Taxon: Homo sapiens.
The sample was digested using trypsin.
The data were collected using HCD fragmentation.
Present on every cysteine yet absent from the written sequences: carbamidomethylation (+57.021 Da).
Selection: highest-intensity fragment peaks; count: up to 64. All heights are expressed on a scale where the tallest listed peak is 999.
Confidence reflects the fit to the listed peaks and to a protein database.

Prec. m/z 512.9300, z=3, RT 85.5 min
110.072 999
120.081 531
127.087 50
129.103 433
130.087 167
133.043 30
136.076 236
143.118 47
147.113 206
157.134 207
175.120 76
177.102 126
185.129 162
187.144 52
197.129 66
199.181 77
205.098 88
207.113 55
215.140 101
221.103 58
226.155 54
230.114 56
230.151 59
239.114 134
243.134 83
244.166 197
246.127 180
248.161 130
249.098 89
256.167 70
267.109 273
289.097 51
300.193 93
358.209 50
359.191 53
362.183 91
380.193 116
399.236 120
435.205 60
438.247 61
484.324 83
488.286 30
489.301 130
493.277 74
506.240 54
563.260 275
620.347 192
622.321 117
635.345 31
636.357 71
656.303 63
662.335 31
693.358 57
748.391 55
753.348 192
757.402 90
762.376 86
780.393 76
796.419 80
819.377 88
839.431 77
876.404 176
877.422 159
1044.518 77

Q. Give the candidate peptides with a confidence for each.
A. HEILEASHMIQTK
Match confidence: probable
Next best: -

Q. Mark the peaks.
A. imm H at 110.072; y1-H2O at 129.103; y1-NH3 at 130.087; y1 at 147.113; internal EI-CO at 215.140; internal QT at 230.114; y2-H2O at 230.151; a2 at 239.114; internal EI at 243.134; y2 at 248.161; b2-H2O at 249.098; b2 at 267.109; y3-H2O at 358.209; y3-NH3 at 359.191; b3-H2O at 362.183; b3 at 380.193; y4 at 489.301; b4 at 493.277; y5 at 620.347; b5 at 622.321; b6 at 693.358; y6 at 757.402; b7-H2O at 762.376; b7 at 780.393; y9 at 1044.518

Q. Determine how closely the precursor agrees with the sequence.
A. The mass error is -5.5 ppm, as the calculated m/z is 512.9328.

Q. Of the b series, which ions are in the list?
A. b2, b3, b4, b5, b6 and b7.